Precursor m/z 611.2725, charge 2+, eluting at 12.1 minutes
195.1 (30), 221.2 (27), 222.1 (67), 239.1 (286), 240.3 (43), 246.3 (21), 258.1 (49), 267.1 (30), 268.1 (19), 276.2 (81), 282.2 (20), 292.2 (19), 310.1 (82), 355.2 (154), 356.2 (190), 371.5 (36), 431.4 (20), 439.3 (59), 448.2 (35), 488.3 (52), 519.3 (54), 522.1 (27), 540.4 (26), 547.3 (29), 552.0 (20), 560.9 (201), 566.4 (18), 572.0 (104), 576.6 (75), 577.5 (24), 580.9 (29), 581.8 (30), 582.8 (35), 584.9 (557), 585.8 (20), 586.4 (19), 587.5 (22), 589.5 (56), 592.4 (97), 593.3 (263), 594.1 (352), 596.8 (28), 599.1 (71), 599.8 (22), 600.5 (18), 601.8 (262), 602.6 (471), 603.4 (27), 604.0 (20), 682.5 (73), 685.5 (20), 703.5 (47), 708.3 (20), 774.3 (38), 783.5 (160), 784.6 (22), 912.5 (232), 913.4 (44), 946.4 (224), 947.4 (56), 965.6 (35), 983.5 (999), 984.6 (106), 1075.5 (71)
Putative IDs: {"THAETYAGDEK": 0.99}
Chemical formula: C51H76N14O21; Theoretical neutral mass: 1220.5309 Da; Share of listed intensity explained: 54%; From protein: Uncharacterized protein (SAMN02745229_04124, A0A1M6GQI3); Residues: 371-381; Neutral mass: 1220.530 Da; Stretches of unproven order: G8-D9
Fragment annotation:
195.1 30 ?
221.2 27 b2-H2O
222.1 67 ?
239.1 286 b2
240.3 43 ?
246.3 21 ?
258.1 49 y2-H2O
267.1 30 ?
268.1 19 ?
276.2 81 y2
282.2 20 a3
292.2 19 b3-H2O
310.1 82 b3
355.2 154 ?
356.2 190 ?
371.5 36 ?
431.4 20 ?
439.3 59 b4
448.2 35 ?
488.3 52 ?
519.3 54 y5
522.1 27 ?
540.4 26 b5
547.3 29 ?
552.0 20 ?
560.9 201 y10(2+)
566.4 18 ?
572.0 104 ?
576.6 75 ?
577.5 24 ?
580.9 29 ?
581.8 30 ?
582.8 35 ?
584.9 557 ?
585.8 20 ?
586.4 19 ?
587.5 22 ?
589.5 56 ?
592.4 97 ?
593.3 263 ?
594.1 352 ?
596.8 28 ?
599.1 71 ?
599.8 22 ?
600.5 18 ?
601.8 262 ?
602.6 471 prec-H2O(2+)
603.4 27 ?
604.0 20 ?
682.5 73 y6
685.5 20 b6-H2O
703.5 47 b6
708.3 20 ?
774.3 38 b7
783.5 160 y7
784.6 22 y7+i
912.5 232 y8
913.4 44 y8+i
946.4 224 b9
947.4 56 b9+i
965.6 35 y9-H2O
983.5 999 y9
984.6 106 y9+i
1075.5 71 b10

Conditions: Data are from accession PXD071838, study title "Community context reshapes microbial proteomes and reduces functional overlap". Proteins were digested with trypsin. Tandem mass spectra were obtained by CID. The fragment scans are low resolution (about ±0.5 m/z).